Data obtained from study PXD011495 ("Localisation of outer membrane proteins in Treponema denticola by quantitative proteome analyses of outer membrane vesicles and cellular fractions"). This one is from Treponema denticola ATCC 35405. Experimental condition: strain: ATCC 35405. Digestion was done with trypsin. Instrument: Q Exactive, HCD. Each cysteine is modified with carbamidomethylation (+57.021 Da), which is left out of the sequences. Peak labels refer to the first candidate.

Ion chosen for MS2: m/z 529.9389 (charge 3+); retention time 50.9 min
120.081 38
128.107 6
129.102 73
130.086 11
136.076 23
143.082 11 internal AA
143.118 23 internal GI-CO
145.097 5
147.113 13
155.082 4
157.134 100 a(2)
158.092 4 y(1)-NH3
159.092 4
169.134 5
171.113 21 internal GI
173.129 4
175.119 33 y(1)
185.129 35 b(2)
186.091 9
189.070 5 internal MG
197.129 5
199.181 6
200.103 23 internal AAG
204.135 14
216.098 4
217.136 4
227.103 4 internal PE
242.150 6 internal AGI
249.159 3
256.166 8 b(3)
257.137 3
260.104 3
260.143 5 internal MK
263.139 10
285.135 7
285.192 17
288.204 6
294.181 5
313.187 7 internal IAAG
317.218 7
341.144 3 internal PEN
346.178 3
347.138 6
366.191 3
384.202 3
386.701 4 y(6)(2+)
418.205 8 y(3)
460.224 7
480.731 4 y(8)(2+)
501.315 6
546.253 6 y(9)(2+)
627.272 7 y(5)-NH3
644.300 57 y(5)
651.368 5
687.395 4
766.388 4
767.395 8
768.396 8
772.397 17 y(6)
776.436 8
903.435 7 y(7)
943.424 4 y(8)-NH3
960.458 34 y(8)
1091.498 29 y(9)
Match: AIAAGIMGMKPENER [secure, 99%]
Calculated mass: 1586.7909 Da | Precursor mass error: +2.5 ppm | Backbone bonds with an ion: 9 of 14 | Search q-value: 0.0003 | Taxon: Treponema denticola | Measured neutral mass: 1586.795 Da | Residues the ladder does not order: A1-I2, A4-I6, P11-E12, N13-E14